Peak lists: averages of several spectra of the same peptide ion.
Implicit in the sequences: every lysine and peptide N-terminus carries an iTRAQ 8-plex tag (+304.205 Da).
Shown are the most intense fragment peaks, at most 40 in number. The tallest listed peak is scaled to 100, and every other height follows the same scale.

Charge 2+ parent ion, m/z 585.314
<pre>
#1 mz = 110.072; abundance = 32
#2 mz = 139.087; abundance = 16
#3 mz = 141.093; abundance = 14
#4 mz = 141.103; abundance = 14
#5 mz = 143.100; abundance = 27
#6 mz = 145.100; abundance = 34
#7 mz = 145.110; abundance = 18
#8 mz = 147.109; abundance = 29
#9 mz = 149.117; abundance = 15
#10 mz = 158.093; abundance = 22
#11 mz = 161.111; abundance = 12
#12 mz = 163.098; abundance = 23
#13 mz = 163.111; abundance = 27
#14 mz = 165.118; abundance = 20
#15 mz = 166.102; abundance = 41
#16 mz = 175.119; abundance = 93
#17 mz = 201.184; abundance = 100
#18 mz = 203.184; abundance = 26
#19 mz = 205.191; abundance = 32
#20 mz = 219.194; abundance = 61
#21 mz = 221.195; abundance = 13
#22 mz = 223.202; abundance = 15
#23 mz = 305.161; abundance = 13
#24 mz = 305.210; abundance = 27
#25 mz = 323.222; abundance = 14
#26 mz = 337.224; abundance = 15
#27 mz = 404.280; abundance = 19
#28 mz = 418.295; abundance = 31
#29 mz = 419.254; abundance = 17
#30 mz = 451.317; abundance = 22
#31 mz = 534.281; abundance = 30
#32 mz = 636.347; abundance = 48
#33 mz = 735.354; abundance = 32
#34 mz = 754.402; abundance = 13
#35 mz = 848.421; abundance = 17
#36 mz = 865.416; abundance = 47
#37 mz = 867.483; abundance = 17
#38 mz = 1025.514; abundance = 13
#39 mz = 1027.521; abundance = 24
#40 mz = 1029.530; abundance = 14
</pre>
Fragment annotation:
  158.093 y1-NH3
  175.119 y1
  305.161 y2-NH3
  305.210 cleaved tag
  419.254 b1
  534.281 b2
  636.347 y5
  735.354 b4
Sequence: NDSNLFR, 99%
Theoretical neutral mass: 1168.6143 Da; Bond coverage: 4 of 6; Protein's organism: Escherichia coli; Order not fixed by the main ion series: S3-N4, L5-F6

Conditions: The sample was obtained from Escherichia coli. Acquired with HCD fragmentation.